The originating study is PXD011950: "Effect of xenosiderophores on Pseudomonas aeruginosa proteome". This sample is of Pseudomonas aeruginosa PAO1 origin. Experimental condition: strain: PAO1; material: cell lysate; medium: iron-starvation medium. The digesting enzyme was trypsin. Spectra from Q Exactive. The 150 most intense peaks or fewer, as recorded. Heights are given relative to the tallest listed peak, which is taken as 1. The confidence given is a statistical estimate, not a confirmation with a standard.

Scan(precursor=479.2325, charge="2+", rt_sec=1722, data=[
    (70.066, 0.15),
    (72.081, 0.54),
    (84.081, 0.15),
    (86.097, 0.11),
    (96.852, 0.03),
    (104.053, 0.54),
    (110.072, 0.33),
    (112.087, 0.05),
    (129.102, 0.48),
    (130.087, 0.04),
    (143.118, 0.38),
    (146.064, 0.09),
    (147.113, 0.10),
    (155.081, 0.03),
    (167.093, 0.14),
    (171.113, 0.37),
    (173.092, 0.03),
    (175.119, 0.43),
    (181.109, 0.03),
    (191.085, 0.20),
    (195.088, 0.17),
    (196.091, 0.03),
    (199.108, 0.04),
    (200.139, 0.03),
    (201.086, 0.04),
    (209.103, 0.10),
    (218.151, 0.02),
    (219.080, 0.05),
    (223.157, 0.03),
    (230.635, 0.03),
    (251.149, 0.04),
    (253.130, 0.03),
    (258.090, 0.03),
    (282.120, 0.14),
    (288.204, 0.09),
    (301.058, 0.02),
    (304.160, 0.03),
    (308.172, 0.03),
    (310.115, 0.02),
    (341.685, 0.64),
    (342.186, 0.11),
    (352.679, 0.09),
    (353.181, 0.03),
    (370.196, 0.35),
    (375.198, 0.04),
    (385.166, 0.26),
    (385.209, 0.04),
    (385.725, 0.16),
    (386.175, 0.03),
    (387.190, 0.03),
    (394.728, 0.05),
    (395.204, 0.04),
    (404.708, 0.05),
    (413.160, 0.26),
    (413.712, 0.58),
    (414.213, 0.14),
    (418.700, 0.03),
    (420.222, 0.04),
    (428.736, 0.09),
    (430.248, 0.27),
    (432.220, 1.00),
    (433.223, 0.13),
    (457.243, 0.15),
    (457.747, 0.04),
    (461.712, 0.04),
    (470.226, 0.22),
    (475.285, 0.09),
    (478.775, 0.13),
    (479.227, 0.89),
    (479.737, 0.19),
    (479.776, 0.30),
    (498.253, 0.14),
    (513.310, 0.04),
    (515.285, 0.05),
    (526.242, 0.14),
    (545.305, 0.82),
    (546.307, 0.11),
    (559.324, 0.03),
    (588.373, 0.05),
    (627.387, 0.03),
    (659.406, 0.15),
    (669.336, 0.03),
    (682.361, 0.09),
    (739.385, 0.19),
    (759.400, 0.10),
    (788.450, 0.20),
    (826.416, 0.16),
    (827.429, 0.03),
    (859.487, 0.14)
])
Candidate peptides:
1) MSGHLGAER: 0.99
Mods: none
Calculated mass: 956.4498 Da
Error: +0.7 ppm
Intensity explained: 55%
Bond coverage: 8 of 8
Protein: Large ribosomal subunit protein uL3 (rplC, Q9HWD5)
Location: 161-169
Measured neutral mass: 956.450 Da
Order taken from the database: none
Annotated peaks: {"86.097": "Imm-L/I", "104.053": "Imm-M", "110.072": "Imm-H", "112.087": "Imm-R-NH3", "167.093": "internal GH-CO", "173.092": "internal AE-CO", "175.119": "y1", "191.085": "a2", "195.088": "internal GH", "196.091": "internal GH 13C", "201.086": "internal AE", "219.080": "b2", "223.157": "internal HL-CO", "251.149": "internal HL", "258.090": "b3-H2O", "282.120": "internal SGH", "304.160": "y2", "308.172": "internal GHL", "341.685": "y6(2+)", "342.186": "y6(2+) 13C", "370.196": "y7(2+)", "375.198": "y3", "385.166": "a4", "395.204": "internal SGHL", "404.708": "y8-H2O(2+)", "413.160": "b4", "413.712": "y8(2+)", "414.213": "y8(2+) 13C", "432.220": "y4", "433.223": "y4 13C", "470.226": "precursor-H2O(2+)", "526.242": "b5", "545.305": "y5", "546.307": "y5 13C", "682.361": "y6", "739.385": "y7", "826.416": "y8"}
Probable second peptide in the scan: VAEALKAEK, 2+, precursor 479.78. Ions: y1 147.113, b2 171.113, y4 475.285, y5 588.373, y6 659.406, y7 788.450, y8 859.487